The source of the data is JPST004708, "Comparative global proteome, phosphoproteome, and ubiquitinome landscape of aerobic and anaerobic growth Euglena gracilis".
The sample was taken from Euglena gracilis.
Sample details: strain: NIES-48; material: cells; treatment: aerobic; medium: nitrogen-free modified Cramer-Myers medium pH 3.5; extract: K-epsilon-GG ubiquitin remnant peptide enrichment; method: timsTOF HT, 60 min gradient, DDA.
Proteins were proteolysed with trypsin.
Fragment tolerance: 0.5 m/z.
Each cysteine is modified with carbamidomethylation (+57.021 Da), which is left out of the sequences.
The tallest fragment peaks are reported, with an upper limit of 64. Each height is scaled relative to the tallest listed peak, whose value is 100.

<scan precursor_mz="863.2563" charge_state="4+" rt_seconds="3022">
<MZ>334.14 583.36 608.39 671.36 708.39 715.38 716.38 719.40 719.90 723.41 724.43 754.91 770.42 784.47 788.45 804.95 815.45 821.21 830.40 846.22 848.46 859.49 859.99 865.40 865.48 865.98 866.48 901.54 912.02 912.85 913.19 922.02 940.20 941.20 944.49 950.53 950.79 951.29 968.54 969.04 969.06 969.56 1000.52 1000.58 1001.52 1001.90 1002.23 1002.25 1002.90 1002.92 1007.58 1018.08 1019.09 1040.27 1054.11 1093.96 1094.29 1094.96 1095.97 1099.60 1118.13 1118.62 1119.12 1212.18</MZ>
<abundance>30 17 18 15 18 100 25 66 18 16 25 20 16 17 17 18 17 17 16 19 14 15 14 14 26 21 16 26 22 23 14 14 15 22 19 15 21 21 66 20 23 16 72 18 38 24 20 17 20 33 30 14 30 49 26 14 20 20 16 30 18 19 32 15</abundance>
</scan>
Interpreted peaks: 334.14 b3, 608.39 b12^2 or y17^3, 708.39 b14^2, 715.38 y6, 716.38 y6 isotope, 719.40 y13^2, 754.91 y14^2, 770.42 b8-H2O, 788.45 b8, 815.45 b16^2, 830.40 y7, 865.48 b17^2, 901.54 b9, 912.02 y17^2, 922.02 b18^2, 968.54 y18^2, 1000.52 y9, 1007.58 b20^2, 1018.08 y19^2, 1054.11 y20^2, 1099.60 y10, 1118.62 y21^2
Likeliest peptide: AVYLGKGVLKSVEAVNTIVAPKLVGLDPTEQLK - high
Molecular formula: C158H269N39O46
Theoretical neutral mass: 3448.9909 Da
Mass error: +1.5 ppm
Bonds covered: 16 of 32
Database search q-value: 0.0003
Protein: phosphopyruvate hydratase (eno02, Q9LEK7)
Location: 57-89